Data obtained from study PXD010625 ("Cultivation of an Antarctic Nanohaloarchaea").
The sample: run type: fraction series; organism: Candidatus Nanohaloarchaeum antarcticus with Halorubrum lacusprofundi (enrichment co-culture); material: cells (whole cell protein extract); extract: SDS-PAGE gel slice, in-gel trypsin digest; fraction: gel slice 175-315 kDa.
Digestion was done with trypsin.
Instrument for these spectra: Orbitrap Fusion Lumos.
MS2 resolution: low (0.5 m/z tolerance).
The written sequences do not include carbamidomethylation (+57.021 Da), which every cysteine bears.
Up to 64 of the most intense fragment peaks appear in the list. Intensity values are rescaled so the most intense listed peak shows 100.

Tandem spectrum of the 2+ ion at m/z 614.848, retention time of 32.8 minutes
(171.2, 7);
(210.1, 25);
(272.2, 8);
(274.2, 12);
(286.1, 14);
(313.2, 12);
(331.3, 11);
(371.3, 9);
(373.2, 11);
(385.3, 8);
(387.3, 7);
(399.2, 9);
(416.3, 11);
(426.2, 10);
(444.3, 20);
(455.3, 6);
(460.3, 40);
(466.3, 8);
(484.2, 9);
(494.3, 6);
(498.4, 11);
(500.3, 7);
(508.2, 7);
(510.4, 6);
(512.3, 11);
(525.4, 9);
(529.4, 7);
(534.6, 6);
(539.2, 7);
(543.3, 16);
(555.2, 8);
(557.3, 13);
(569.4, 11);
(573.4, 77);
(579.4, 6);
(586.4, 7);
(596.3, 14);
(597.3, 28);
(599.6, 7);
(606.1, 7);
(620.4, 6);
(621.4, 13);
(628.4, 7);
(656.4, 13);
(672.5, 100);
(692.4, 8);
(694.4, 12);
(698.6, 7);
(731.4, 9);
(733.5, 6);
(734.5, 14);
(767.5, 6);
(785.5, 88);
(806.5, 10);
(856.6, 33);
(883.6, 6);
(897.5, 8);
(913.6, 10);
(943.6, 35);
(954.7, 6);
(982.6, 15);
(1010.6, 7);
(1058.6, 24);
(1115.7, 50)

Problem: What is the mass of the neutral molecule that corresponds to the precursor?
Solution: 1227.681 Da, obtained as 2 × (m/z − 1.00728).

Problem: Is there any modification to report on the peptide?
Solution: No.

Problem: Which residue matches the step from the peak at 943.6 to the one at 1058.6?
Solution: They sit 115.0 apart, and that matches aspartate (D) (residue mass 115.0).

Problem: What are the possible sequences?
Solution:
#1 LGDSALVIGEVR [near certain]

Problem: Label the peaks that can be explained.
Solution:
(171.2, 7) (b2);
(210.1, 25) (?);
(272.2, 8) (?);
(274.2, 12) (y2);
(286.1, 14) (b3);
(313.2, 12) (?);
(331.3, 11) (?);
(371.3, 9) (?);
(373.2, 11) (b4);
(385.3, 8) (y3-H2O);
(387.3, 7) (?);
(399.2, 9) (?);
(416.3, 11) (a5);
(426.2, 10) (b5-H2O);
(444.3, 20) (b5);
(455.3, 6) (?);
(460.3, 40) (y4);
(466.3, 8) (?);
(484.2, 9) (?);
(494.3, 6) (?);
(498.4, 11) (?);
(500.3, 7) (?);
(508.2, 7) (?);
(510.4, 6) (?);
(512.3, 11) (?);
(525.4, 9) (?);
(529.4, 7) (a6);
(534.6, 6) (?);
(539.2, 7) (b6-H2O);
(543.3, 16) (?);
(555.2, 8) (?);
(557.3, 13) (b6);
(569.4, 11) (?);
(573.4, 77) (y5);
(579.4, 6) (?);
(586.4, 7) (?);
(596.3, 14) (?);
(597.3, 28) (?);
(599.6, 7) (?);
(606.1, 7) (prec-H2O 2+);
(620.4, 6) (?);
(621.4, 13) (?);
(628.4, 7) (a7);
(656.4, 13) (b7);
(672.5, 100) (y6);
(692.4, 8) (?);
(694.4, 12) (?);
(698.6, 7) (?);
(731.4, 9) (?);
(733.5, 6) (?);
(734.5, 14) (?);
(767.5, 6) (y7-H2O);
(785.5, 88) (y7);
(806.5, 10) (?);
(856.6, 33) (y8);
(883.6, 6) (?);
(897.5, 8) (?);
(913.6, 10) (?);
(943.6, 35) (y9);
(954.7, 6) (?);
(982.6, 15) (?);
(1010.6, 7) (?);
(1058.6, 24) (y10);
(1115.7, 50) (y11)